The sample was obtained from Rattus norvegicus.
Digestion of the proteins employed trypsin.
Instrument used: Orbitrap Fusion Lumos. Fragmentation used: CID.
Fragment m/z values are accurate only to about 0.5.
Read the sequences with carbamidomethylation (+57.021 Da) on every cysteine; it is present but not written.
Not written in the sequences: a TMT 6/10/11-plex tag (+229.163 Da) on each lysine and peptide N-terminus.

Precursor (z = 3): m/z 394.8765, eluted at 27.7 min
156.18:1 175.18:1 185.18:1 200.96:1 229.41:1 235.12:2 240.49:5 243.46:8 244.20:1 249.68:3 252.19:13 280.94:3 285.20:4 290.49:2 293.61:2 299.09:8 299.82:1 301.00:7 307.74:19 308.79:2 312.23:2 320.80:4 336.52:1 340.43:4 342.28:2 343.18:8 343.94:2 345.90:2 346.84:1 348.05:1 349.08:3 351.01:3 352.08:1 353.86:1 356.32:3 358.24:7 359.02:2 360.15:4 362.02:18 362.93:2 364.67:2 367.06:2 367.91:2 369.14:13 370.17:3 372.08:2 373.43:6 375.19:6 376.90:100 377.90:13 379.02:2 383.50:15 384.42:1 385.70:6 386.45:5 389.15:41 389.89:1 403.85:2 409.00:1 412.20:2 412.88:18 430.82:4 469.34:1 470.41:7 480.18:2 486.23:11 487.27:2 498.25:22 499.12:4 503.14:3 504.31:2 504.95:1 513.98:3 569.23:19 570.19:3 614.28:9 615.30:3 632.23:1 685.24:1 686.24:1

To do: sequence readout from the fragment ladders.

From precursor m/z 394.8765 and charge 3+, the neutral mass comes to 1181.608 Da.

y series, read from the C-terminus, beginning at water plus a proton (19.018):
y ion 369.14: +350.12 = a gap (residues unknown)
y ion 498.25: +129.11 = E
y ion 569.23: +70.98 = A
Spacing between the final y ion and MH+: 613.38 = a gap (residues unknown)

b fragments, read from the N-terminus, starting with one proton (1.007):
b1 358.24: +357.23 = Q with the terminal +229.16
b2 486.23: +127.99 = Q
b3 614.28: +128.05 = Q

Together the steps give QQQAE[350.12], with each open stretch written as its mass.

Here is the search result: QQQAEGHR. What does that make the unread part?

350.12 = GHR (calculated 350.181)
Peptide mass: 1181.610 Da (calculated).

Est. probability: 99%
Fragment annotation: 249.68 (y4++); 285.20 (y5++); 307.74 (b3++); 343.18 (b4++); 349.08 (y6++); 358.24 (b1); 369.14 (y3); 370.17 (y3 isotope); 389.15 (prec-H2O+++); 486.23 (b2); 487.27 (b2 isotope); 498.25 (y4); 499.12 (y4 isotope); 569.23 (y5); 570.19 (y5 isotope); 614.28 (b3); 615.30 (b3 isotope)